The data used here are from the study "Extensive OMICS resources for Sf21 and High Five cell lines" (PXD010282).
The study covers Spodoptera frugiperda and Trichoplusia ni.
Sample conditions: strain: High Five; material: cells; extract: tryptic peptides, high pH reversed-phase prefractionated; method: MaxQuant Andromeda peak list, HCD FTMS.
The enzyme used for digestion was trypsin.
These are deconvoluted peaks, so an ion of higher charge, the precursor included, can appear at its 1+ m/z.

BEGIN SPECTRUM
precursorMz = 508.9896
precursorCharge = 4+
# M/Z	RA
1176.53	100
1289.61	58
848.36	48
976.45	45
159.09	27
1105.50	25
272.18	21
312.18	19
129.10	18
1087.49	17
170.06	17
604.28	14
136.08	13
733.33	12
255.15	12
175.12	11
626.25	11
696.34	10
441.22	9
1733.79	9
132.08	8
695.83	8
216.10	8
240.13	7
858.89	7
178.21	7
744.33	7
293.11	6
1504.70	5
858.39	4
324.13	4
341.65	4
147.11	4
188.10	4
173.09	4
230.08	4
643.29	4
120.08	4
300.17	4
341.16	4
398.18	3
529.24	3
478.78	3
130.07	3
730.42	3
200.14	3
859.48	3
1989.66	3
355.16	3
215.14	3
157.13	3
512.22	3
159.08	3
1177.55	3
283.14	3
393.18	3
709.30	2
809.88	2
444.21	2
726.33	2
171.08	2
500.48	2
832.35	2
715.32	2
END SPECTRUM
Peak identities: imm(Y) = 136.08, imm(W) = 159.09, y1 = 175.12, internal NT-28 = 188.10, internal TL = 215.14, internal NT = 216.10, internal DN = 230.08, a2 = 272.18, internal EY = 293.11, b2 = 300.17, y2 = 312.18, y3 = 441.22, internal AEKD = 444.21, b4-17 = 512.22, b4 = 529.24, y4 = 604.28, b5-17 = 626.25, b5 = 643.29, y11(2+) = 695.83, y5-18 = 715.32, b6-18 = 726.33, y5 = 733.33, b6 = 744.33, y13(2+) = 809.88, y6 = 848.36, y14-18(2+) = 858.39, y14-17(2+) = 858.89, y7 = 976.45, y8-18 = 1087.49, y8 = 1105.50, y9 = 1176.53, y10 = 1289.61, y12 = 1504.70, y14 = 1733.79
Match: WLDNNTLAEKDEYEHR [high, 99%]
Modifications: none | Calculated mass: 2031.9286 Da | Bond coverage: 14 of 15 | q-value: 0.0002 | Precursor neutral mass: 2031.929 Da | Order not shown by the fragments: W1-L2